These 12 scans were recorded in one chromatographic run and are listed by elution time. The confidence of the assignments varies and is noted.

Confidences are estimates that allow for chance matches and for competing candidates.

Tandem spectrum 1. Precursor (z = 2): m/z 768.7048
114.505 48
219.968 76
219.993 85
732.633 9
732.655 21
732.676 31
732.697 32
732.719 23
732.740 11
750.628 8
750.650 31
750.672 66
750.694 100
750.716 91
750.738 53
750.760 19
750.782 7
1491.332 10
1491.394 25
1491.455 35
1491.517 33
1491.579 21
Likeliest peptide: not identified
Neutral mass: 1535.395 Da

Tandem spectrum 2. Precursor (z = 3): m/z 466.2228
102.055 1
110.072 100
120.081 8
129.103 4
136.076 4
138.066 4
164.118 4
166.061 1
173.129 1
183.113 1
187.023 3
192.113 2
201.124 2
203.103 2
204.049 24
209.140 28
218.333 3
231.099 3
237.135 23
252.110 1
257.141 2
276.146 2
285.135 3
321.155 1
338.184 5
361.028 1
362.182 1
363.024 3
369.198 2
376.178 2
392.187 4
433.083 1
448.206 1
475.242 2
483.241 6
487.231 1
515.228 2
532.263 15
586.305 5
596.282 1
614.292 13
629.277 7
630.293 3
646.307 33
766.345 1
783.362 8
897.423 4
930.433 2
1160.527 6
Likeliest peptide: HVTEFHNGHRY 0.99
Formula: C62H85N21O17
Protein match: E3 SUMO-protein ligase ZNF451 (ZNF451, Q9Y4E5)
Position in protein: 549-559
Organism: Homo sapiens
Neutral mass: 1395.647 Da
Order not shown by the fragments: H9-Y11
Labelled peaks:
ion	m/z
E immonium	102.055
H immonium	110.072
F immonium	120.081
Y immonium	136.076
int. VT-CO	173.129
int. VT-H2O	183.113
int. VT	201.124
int. TE-CO	203.103
a2	209.140
int. TE	231.099
b2	237.135
int. HN	252.110
int. FH-CO	257.141
int. FH	285.135
y2-NH3	321.155
b3	338.184
b6²⁺	376.178
y6²⁺	392.187
y3	475.242
int. TEFH	515.228
y4	532.263
b5-H2O	596.282
b5	614.292
y5-NH3	629.277
y10²⁺	630.293
y5	646.307
y6-NH3	766.345
y6	783.362
y7	930.433
y9	1160.527

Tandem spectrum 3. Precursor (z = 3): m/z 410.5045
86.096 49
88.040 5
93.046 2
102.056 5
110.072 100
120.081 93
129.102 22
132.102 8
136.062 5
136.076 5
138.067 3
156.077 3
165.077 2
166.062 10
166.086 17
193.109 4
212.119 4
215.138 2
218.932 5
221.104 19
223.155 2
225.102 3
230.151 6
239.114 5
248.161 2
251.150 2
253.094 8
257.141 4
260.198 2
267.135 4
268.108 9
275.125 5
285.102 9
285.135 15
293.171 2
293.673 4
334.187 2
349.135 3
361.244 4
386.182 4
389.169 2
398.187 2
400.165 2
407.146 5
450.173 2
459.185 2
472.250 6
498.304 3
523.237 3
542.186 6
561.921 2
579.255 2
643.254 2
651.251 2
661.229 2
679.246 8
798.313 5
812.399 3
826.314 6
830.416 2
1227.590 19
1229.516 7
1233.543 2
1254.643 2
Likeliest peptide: FHDSSDHHTF 0.85
Formula: C54H68N16O18
Protein match: Reticulocalbin-1 (RCN1, Q15293)
Position in protein: 155-164
Organism: Homo sapiens
Neutral mass: 1228.492 Da
Order not shown by the fragments: F1-H2, S4-H7
Labelled peaks:
ion	m/z
D immonium	88.040
H immonium	110.072
F immonium	120.081
y1	166.086
int. HT-H2O	221.104
int. HT	239.114
int. HD	253.094
a2	257.141
y2	267.135
int. HH	275.125
b2	285.135
y3-H2O	386.182
b3	400.165
y4-H2O	523.237
a7	798.313
b7	826.314

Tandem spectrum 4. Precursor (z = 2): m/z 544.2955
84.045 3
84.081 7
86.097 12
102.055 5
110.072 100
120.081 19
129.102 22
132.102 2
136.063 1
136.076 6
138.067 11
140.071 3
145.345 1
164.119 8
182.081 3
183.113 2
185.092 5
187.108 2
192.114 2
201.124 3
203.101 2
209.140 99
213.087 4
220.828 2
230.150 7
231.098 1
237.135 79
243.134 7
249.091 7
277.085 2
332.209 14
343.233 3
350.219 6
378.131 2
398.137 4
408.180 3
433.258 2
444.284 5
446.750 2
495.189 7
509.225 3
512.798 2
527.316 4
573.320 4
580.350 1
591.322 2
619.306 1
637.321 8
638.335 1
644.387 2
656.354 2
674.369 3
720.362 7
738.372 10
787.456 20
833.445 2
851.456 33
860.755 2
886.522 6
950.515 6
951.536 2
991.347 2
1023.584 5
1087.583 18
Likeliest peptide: HVITKTM[Oxidation]EL 0.99
Formula: C47H82N12O15S
Protein match: E3 SUMO-protein ligase RanBP2 (RANBP2, P49792)
Position in protein: 2985-2993
Organism: Homo sapiens
Neutral mass: 1086.576 Da
Order not shown by the fragments: M7-E8
Labelled peaks:
ion	m/z
E-H2O immonium	84.045
K-NH3 immonium	84.081
L/I immonium	86.097
E immonium	102.055
H immonium	110.072
y1	132.102
a2	209.140
int. TK	230.150
b2	237.135
y2-H2O	243.134
int. TM[Oxidation]	249.091
int. M[Oxidation]E	277.085
b3-H2O	332.209
int. ITK	343.233
b3	350.219
int. TM[Oxidation]E	378.131
y3	408.180
b4-H2O	433.258
int. ITKT	444.284
y4	509.225
y5-H2O	619.306
y5	637.321
y6-CH4SO	674.369
y6-H2O	720.362
y6	738.372
y7-CH4SO	787.456
y7-H2O	833.445
y7	851.456
y8-CH4SO	886.522
y8	950.515
precursor	1087.583

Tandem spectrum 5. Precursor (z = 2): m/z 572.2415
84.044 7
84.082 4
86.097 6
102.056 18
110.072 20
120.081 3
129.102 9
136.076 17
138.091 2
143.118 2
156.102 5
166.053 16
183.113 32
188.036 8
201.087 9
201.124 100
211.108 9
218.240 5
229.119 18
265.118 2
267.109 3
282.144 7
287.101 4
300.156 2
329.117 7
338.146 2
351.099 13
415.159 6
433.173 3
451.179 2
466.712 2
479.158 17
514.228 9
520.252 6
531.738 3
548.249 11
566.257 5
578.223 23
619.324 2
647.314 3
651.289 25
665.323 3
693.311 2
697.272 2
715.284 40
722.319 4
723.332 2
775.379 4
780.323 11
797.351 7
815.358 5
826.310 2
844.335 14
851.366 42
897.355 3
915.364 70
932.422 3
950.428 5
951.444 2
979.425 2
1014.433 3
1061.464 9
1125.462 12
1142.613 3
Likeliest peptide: no reliable match
Neutral mass: 1142.468 Da

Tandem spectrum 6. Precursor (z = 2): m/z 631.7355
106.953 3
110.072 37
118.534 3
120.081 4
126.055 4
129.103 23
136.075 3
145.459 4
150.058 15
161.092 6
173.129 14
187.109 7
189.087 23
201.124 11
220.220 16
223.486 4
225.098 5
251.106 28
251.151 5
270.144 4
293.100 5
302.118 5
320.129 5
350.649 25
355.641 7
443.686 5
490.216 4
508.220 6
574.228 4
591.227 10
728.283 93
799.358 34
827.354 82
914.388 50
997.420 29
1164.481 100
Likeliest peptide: unidentified
Neutral mass: 1261.456 Da

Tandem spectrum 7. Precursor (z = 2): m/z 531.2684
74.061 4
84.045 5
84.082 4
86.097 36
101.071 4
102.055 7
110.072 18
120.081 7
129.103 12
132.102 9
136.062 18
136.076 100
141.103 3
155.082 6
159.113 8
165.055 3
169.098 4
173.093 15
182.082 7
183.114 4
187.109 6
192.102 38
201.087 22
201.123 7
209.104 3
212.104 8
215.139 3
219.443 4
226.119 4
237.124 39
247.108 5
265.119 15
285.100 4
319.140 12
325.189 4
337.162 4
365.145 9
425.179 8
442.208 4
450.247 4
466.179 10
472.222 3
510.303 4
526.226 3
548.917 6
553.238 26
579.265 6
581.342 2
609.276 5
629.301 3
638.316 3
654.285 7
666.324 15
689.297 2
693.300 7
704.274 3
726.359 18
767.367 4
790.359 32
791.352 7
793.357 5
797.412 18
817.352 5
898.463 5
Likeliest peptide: YTSEAHQIL 0.99
Formula: C47H72N12O16
Protein match: ELMO domain-containing protein 2 (ELMOD2, Q8IZ81)
Position in protein: 184-192
Organism: Homo sapiens
Neutral mass: 1060.522 Da
Order not shown by the fragments: S3-E4
Labelled peaks:
ion	m/z
T immonium	74.061
E-H2O immonium	84.045
L/I immonium	86.097
Q immonium	101.071
E immonium	102.055
H immonium	110.072
y1	132.102
Y immonium	136.076
a2	237.124
b2-H2O	247.108
b2	265.119
int. AHQ	337.162
int. SEAH	425.179
int. AHQI	450.247
y4	510.303
y5	581.342
b6	689.297
y7	797.412
b7	817.352
y8	898.463

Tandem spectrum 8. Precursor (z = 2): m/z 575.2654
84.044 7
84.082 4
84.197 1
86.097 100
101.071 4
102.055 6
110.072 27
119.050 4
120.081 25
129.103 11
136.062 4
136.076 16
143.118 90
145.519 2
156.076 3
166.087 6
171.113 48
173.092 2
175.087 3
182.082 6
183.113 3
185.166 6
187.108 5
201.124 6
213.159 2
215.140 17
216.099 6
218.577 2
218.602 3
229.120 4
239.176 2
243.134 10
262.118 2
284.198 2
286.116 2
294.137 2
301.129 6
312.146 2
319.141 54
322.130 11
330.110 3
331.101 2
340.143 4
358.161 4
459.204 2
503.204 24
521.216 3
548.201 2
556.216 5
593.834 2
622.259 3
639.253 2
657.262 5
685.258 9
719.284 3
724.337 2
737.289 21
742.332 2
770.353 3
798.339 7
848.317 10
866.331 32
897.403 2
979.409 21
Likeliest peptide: none found
Neutral mass: 1148.516 Da

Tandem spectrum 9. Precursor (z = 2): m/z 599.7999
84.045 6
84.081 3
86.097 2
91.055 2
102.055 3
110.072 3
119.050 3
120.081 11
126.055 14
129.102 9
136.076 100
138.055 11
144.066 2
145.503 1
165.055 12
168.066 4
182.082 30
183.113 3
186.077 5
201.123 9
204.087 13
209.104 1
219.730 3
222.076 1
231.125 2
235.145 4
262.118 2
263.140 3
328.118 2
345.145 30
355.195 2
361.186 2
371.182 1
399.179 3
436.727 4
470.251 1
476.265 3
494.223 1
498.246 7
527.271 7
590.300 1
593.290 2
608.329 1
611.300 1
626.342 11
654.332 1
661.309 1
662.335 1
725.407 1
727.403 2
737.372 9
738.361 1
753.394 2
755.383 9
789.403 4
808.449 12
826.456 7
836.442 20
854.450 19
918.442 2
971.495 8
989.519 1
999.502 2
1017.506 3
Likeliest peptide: EVKHGGFVYY 0.90
Formula: C58H79N13O15
Protein match: Prolyl endopeptidase-like (PREPL, Q4J6C6)
Position in protein: 114-123
Organism: Homo sapiens
Neutral mass: 1197.585 Da
Order not shown by the fragments: E1-F7
Labelled peaks:
ion	m/z
E-H2O immonium	84.045
K-NH3 immonium	84.081
a1	102.055
H immonium	110.072
F immonium	120.081
Y immonium	136.076
y1	182.082
a2	201.123
int. VY-CO	235.145
int. GGF	262.118
int. VY	263.140
y2	345.145
int. GGFV	361.186
int. HGGF	399.179
b4-H2O	476.265
b6-H2O	590.300
b7-H2O	737.372
b7-NH3	738.361
b7	755.383
a8	826.456
b8-H2O	836.442
b8	854.450
a9	989.519
b9-H2O	999.502
b9	1017.506

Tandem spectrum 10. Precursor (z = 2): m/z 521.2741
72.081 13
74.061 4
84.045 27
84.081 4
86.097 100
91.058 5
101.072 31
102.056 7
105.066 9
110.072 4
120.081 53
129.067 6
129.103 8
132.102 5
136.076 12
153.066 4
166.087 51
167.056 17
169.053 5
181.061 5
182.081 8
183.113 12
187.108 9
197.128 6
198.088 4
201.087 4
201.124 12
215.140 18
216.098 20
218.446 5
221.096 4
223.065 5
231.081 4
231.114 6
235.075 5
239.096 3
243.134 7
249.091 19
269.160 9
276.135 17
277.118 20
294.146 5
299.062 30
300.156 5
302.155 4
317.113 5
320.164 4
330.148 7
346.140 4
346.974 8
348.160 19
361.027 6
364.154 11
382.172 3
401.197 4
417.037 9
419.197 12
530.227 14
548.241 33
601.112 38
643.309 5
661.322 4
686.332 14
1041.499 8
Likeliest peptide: EIITNMAHL 0.90
Formula: C45H76N12O14S
Protein match: Syntaxin-binding protein 1 (STXBP1, P61764)
Position in protein: 438-446
Organism: Homo sapiens
Neutral mass: 1040.534 Da
Order not shown by the fragments: E1-I2, T4-A7
Labelled peaks:
ion	m/z
T immonium	74.061
E-H2O immonium	84.045
L/I immonium	86.097
a1	102.056
H immonium	110.072
y1	132.102
a2	215.140
b2	243.134
y2	269.160
y6	686.332

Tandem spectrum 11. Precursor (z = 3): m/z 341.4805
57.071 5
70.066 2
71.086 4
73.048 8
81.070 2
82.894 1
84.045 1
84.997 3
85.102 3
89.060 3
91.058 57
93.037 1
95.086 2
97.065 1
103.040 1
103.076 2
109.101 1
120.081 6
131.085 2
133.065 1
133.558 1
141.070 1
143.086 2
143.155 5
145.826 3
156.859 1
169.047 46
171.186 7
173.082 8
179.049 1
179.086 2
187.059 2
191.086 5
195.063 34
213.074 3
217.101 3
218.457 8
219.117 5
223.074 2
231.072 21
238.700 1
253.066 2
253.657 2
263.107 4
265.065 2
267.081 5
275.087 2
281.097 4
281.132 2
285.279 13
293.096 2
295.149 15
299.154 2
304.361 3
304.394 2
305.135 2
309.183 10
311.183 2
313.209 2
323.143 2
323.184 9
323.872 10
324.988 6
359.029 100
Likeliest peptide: none found
Neutral mass: 1021.420 Da

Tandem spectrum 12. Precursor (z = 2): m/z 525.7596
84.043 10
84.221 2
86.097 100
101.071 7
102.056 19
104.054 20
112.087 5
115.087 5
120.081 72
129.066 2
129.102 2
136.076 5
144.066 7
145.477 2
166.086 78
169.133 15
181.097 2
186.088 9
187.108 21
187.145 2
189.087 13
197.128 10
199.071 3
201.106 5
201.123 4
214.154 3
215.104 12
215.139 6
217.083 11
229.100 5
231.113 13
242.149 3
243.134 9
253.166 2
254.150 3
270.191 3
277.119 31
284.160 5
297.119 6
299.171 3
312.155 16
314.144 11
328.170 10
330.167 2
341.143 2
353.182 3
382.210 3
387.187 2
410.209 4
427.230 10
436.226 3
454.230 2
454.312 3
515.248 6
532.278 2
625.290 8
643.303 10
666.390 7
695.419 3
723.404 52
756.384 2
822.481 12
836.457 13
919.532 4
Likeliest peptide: DTIGQQLEF 0.98
Formula: C46H71N11O17
Protein match: Interferon-induced protein with tetratricopeptide repeats 5 (IFIT5, Q13325)
Position in protein: 36-44
Organism: Homo sapiens
Neutral mass: 1049.505 Da
Order not shown by the fragments: D1-T2
Labelled peaks:
ion	m/z
E-H2O immonium	84.043
L/I immonium	86.097
Q immonium	101.071
E immonium	102.056
F immonium	120.081
y1	166.086
int. GQ	186.088
int. TI-CO	187.145
a2	189.087
int. TI-H2O	197.128
b2-H2O	199.071
int. QL-CO	214.154
int. TI	215.139
b2	217.083
int. QL	242.149
int. LE	243.134
y2-H2O	277.119
int. IGQ	299.171
b3-H2O	312.155
int. GQQ	314.144
b3	330.167
b4	387.187
int. IGQQ	427.230
b5	515.248
b6-H2O	625.290
b6	643.303
b7	756.384

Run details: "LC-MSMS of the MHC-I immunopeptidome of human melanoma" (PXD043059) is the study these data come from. The sample was prepared from Homo sapiens. The sample: extract: MHC class I immunoprecipitated peptides. Which protease was used? None; the peptides were measured undigested. The measurements were made on orbitrap.